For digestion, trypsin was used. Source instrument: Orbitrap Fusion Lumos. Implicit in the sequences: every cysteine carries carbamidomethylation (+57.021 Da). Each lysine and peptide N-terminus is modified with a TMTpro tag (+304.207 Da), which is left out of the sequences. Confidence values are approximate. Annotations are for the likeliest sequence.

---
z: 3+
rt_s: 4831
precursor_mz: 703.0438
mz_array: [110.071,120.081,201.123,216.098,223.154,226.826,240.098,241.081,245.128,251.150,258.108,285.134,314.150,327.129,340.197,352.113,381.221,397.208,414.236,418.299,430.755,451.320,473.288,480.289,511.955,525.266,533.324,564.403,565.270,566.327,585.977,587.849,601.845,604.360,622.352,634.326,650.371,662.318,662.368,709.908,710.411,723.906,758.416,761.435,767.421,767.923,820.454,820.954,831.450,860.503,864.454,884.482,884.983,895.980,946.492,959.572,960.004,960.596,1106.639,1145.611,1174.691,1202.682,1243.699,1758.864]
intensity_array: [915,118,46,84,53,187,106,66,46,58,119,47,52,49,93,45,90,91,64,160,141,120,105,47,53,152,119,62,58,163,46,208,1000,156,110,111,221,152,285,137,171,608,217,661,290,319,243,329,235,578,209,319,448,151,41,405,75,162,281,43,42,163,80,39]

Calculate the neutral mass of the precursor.
2106.110 Da. Working: subtract the proton mass 1.00728 from the m/z, then multiply by 3.

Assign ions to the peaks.
418.299,b_1
473.288,b_5^2
566.327,b_6^2
1202.682,b_7
601.845,b_7^2
650.371,b_8^2
723.906,b_9^2
767.421,b_10^2
831.450,b_11^2
960.004,b_13^2
758.416,b_10-18^2
1174.691,a_7
120.081,Imm-F
767.923,b_10^2 isotope

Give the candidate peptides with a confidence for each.
IIREEWAPFSQQEVA [98%]

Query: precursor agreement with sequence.
The calculated value is m/z 703.0430, and the resulting error is +1.2 ppm.

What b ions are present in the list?
b1, b5, b6, b7, b8, b9, b10, b11 and b13.

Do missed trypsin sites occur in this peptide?
The peptide has 1, after R3.

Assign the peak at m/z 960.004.
m/z 960.004: b_13^2, the first 13 residues (IIREEWAPFSQQE), charge 2+.